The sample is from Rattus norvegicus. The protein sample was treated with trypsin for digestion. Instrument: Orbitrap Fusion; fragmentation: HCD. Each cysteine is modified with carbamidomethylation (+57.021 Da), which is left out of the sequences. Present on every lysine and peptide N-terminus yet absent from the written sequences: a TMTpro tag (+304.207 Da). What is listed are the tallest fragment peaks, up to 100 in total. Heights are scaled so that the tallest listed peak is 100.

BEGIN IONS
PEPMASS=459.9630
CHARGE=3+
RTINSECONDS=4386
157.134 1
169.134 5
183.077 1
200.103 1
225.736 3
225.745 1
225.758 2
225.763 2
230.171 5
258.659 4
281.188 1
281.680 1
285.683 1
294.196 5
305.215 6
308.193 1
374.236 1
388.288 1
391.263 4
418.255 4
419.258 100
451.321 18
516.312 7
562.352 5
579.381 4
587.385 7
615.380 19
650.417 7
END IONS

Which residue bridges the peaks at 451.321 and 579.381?
Taking the difference yields 128.060, in agreement with glutamine (Q), residue mass 128.059.

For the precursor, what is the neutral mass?
With 1.00728 as the proton mass, (m/z − 1.00728) × 3 = 1376.867 Da.

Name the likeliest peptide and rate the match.
NPVIAQK
Chance of being right: 99%
Close rivals: nothing close

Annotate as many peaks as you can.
{"y1 +K": 451.321, "y2 +Q": 579.381, "y3 +A": 650.417, "b1 +N": 419.258, "b2 +P": 516.312, "b3 +V": 615.380, "y2-NH3": 562.352, "y2-NH3²⁺": 281.680, "a1": 391.263, "a3": 587.385, "internal-AQ": 200.103, "cleaved tag": 305.215}

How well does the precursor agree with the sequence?
We calculate m/z 459.9618, so the error is +2.5 ppm.

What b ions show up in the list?
b1, b2 and b3.